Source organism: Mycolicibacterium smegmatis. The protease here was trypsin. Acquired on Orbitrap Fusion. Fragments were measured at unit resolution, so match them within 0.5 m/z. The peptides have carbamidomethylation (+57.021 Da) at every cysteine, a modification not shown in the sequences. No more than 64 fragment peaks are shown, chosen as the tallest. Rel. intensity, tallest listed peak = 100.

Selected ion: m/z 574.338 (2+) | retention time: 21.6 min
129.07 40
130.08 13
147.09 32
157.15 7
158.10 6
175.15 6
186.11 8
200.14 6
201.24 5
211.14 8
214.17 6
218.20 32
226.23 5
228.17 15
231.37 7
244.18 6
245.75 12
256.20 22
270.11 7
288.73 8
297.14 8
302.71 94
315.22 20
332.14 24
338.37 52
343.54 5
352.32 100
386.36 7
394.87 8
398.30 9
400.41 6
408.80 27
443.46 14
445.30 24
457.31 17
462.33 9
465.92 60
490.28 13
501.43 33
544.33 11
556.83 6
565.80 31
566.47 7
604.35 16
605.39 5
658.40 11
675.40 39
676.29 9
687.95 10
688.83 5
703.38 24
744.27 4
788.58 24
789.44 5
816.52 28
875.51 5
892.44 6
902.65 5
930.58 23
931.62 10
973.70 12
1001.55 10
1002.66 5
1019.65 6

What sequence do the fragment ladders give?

The precursor ion (m/z 574.338, charge 2+) has a neutral mass of 1146.661 Da.

Start at 19.018 (water plus a proton) and follow the y series from the C-terminus:
y1 147.09: +128.07 = K/Q
y2 218.20: +71.11 = A
y3 332.14: +113.94 = N
y4 445.30: +113.16 = L/I
y5 544.33: +99.03 = V
y6 658.40: +114.07 = N
y8 892.44: +234.04 = a gap that may be A + Y, or F + S, or H + P, or M(+15.99) + S (this step gives no order)
Subtracting the last y ion from MH+: 255.23 = a gap that may be R + V (this step gives no order)

b ladder, read from the N-terminal end, beginning with a proton (1.007):
b2 256.20: +255.19 = a gap that may be R + V (this step gives no order)
b4 490.28: +234.08 = a gap that may be A + Y, or F + S, or H + P, or M(+15.99) + S (this step gives no order)
b5 604.35: +114.07 = N
b6 703.38: +99.03 = V
b7 816.52: +113.14 = L/I
b8 930.58: +114.06 = N
b9 1001.55: +70.97 = A
The gap from the last b ion to the whole peptide (MH+, less water) is 128.11, which corresponds to K/Q

Sequence with mass gaps: [255.19 Da][234.08 Da]NVLNA(K/Q). L is written for L/I.

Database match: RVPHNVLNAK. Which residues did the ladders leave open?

255.19: RV, 255.170 by calculation
234.08: PH, 234.112 by calculation
Total: 1146.662 Da calculated, 1146.661 Da from the precursor.

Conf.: high, 99%
Labelled peaks: a(1) or y(1)-H2O 129.07, y(1) 147.09, y(2)-H2O 200.14, y(2) 218.20, a(2) 228.17, b(2) 256.20, b(5)++ 302.71, y(3)-NH3 315.22, y(3) 332.14, b(6)++ 352.32, y(7)++ 398.30, b(7)++ 408.80, y(4) 445.30, a(4) 462.33, b(8)++ 465.92, b(4) 490.28, b(9)++ 501.43, y(5) 544.33, precursor-H2O++ 565.80, b(5) 604.35, b(5) isotope 605.39, y(6) 658.40, b(6) 703.38, b(7) 816.52, y(8)-NH3 875.51, y(8) 892.44, a(8) 902.65, b(8) 930.58, b(8) isotope 931.62, b(9) 1001.55, b(9) isotope 1002.66